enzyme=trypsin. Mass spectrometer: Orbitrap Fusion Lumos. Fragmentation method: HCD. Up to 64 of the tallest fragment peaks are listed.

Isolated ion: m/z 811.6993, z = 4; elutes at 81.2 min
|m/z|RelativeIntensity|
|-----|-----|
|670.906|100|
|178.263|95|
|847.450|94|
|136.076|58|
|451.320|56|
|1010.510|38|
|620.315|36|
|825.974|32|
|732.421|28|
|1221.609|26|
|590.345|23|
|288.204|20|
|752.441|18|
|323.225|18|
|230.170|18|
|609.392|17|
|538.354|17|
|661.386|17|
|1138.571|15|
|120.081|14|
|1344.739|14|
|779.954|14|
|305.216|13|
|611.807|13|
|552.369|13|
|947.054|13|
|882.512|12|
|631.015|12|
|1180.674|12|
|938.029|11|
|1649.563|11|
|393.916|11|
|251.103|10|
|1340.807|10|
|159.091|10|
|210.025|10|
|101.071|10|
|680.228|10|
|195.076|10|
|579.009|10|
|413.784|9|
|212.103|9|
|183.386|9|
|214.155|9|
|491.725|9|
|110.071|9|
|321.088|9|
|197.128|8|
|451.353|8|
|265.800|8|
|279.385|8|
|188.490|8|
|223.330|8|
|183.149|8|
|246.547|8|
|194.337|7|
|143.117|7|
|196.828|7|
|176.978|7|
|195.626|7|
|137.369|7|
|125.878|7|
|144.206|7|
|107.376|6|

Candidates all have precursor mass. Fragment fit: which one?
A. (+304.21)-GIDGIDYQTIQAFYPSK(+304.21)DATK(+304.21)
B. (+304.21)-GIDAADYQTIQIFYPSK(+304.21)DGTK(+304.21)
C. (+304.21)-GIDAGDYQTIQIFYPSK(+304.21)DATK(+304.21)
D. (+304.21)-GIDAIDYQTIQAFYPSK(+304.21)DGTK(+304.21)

Option B: (+304.21)-GIDAADYQTIQIFYPSK(+304.21)DGTK(+304.21).

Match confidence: near certain
Assignments: y1 = 451.320 | y2 = 552.369 | y3 = 609.392 | y7 = 1340.807 | y7(2+) = 670.906 | y8(2+) = 752.441 | y9(2+) = 825.974 | y10(2+) = 882.512 | b3 = 590.345 | b4 = 661.386 | b5 = 732.421 | b6 = 847.450 | b7 = 1010.510 | b8 = 1138.571 | y11-NH3(2+) = 938.029 | b9-H2O = 1221.609 | immonium Q = 101.071 | immonium F = 120.081 | immonium Y = 136.076 | whole tag = 305.216